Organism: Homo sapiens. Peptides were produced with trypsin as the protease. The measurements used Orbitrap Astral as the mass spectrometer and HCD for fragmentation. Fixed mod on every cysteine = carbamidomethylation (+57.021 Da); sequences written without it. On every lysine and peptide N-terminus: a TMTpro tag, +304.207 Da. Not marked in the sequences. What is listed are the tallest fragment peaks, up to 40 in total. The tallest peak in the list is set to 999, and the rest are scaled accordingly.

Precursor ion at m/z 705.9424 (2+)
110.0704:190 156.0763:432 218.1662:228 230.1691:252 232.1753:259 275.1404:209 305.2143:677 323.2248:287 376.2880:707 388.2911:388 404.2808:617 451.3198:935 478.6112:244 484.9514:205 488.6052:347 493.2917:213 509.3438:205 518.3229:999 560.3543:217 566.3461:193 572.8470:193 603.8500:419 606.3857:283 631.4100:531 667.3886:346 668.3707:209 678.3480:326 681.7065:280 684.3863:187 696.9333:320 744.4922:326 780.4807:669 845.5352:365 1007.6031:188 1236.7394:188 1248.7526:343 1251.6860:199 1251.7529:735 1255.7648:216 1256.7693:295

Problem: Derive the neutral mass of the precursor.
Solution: The expression (m/z − 1.00728) × 2 evaluates to 1409.870 Da.

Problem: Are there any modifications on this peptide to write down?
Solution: No, none.

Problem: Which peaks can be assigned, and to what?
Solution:
* 305.2143 = intact tag
* 376.2880 = a1
* 404.2808 = b1
* 451.3198 = y1
* 518.3229 = b2
* 566.3461 = y2
* 631.4100 = b3
* 667.3886 = y3
* 696.9333 = parent-H2O++
* 744.4922 = b4
* 780.4807 = y4
* 845.5352 = b5
* 1007.6031 = y6

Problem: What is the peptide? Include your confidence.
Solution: VNILTDK (99%)

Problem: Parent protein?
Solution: Spectrin alpha chain, erythrocytic 1 (SPTA1, P02549), residues 73 to 79.

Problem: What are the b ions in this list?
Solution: b1, b2, b3, b4 and b5.

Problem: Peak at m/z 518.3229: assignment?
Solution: The peak at m/z 518.3229 comes from b2, that is, the first 2 residues (VN), charge 1+.